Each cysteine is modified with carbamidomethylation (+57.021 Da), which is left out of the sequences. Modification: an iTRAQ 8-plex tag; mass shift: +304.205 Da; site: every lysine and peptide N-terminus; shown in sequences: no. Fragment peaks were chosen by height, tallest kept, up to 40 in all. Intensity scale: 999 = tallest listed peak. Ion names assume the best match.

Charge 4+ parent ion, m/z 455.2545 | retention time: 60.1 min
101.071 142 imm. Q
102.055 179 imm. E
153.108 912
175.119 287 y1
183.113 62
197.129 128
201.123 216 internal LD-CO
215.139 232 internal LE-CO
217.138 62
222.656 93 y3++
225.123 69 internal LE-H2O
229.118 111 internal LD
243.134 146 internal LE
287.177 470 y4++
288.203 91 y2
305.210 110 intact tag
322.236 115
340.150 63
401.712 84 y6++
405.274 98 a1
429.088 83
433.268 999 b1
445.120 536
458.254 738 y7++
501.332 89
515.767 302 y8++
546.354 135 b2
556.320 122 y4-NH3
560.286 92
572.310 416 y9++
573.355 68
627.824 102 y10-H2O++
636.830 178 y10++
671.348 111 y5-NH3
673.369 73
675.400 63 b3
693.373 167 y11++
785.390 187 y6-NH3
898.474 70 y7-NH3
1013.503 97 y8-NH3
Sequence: QLELDLNDERLR (0.99)
Calculated mass: 1816.9950 Da; Mass error: -3.3 ppm; Intensity explained: 72%; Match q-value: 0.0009; From protein: Unconventional myosin-Va (Myo5a, Q9QYF3); Position in protein: 1066-1077; Measured neutral mass: 1816.989 Da; Residues the ladder does not order: N7-D8

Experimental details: The sample comes from Rattus rattus. Sample conditions: material: INS-1E insulinoma cells; strain: INS-1E. Digestion: trypsin. Fragmentation: HCD; instrument: LTQ Orbitrap Velos.